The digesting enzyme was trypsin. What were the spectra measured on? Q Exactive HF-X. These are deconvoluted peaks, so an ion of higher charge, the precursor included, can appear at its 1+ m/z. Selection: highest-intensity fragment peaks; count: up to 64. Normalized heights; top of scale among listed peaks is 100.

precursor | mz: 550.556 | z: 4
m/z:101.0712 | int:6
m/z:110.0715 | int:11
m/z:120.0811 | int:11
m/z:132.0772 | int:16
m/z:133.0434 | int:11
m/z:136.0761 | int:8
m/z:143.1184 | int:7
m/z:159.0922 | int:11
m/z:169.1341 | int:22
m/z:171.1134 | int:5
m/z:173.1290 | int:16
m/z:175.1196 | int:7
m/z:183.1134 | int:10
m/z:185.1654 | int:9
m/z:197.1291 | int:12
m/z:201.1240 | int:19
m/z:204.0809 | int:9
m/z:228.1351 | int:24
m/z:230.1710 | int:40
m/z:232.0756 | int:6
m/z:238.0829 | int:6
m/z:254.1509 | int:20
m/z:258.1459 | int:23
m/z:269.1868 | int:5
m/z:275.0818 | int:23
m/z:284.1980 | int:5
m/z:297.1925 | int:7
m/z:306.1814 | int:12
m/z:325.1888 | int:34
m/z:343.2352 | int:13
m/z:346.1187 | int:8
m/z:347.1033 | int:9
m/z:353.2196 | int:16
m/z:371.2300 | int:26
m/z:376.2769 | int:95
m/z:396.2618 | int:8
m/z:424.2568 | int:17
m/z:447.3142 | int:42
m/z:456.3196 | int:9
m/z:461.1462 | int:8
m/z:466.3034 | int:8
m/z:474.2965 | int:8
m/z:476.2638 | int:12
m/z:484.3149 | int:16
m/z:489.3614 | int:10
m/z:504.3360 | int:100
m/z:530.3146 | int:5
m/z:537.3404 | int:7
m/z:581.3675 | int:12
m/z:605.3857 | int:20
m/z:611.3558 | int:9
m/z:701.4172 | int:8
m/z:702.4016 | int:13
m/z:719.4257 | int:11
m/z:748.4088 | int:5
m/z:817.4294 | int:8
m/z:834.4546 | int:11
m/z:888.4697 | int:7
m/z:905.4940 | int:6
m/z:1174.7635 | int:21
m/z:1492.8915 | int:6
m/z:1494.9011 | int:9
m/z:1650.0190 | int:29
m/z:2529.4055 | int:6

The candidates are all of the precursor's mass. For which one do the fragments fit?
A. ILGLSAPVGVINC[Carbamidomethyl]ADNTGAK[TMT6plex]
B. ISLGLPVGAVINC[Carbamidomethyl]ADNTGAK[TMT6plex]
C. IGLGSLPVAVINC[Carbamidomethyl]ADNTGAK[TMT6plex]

Option B, ISLGLPVGAVINC[Carbamidomethyl]ADNTGAK[TMT6plex].

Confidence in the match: firm
Fragment matches:
- 133.0434: immonium C(cam)
- 143.1184: int LG-CO
- 169.1341: int PV-CO
- 171.1134: int LG
- 173.1290: a2
- 183.1134: b2-H2O
- 197.1291: int PV
- 201.1240: b2
- 204.0809: int C[Carbamidomethyl]A-CO
- 228.1351: int IN
- 230.1710: tag ion
- 232.0756: int C[Carbamidomethyl]A
- 254.1509: int PVG
- 258.1459: int SLG
- 275.0818: int NC[Carbamidomethyl]
- 284.1980: int LGL
- 325.1888: int PVGA
- 343.2352: a4
- 346.1187: int NC[Carbamidomethyl]A
- 347.1033: int C[Carbamidomethyl]AD
- 353.2196: b4-H2O
- 371.2300: b4
- 376.2769: y1
- 424.2568: int PVGAV
- 447.3142: y2
- 456.3196: a5
- 461.1462: int NC[Carbamidomethyl]AD
- 466.3034: b5-H2O
- 484.3149: b5
- 504.3360: y3
- 537.3404: int PVGAVI
- 581.3675: b6
- 605.3857: y4
- 701.4172: y5-H2O
- 702.4016: y5-NH3
- 719.4257: y5
- 817.4294: y6-NH3
- 834.4546: y6
- 888.4697: y7-NH3
- 905.4940: y7